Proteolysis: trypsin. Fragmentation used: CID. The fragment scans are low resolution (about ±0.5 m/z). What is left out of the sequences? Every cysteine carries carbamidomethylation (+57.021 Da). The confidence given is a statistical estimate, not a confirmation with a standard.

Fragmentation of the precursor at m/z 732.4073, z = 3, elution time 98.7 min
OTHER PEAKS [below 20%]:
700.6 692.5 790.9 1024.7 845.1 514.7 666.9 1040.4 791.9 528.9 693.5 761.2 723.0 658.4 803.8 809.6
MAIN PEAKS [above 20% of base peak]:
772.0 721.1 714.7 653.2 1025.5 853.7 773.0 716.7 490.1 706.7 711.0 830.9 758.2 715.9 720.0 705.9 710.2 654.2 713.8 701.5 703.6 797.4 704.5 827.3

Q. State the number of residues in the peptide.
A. The peptide is 18 residues long.

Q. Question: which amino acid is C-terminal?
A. Lysine (K).

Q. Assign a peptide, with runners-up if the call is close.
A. LDFNLVRVVVCNLYPFVK
Reliability: almost certain

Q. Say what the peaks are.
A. y5+ (653.2); y8+ (1040.4); y13++ (797.4); b9++ (528.9); b11++ (658.4); b13++ (772.0); b17++ (1025.5); y4+ or b4+ (490.1); y14++ or b14++ (853.7); y5+ M+1 (654.2)

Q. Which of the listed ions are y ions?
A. y5, y8 and y13.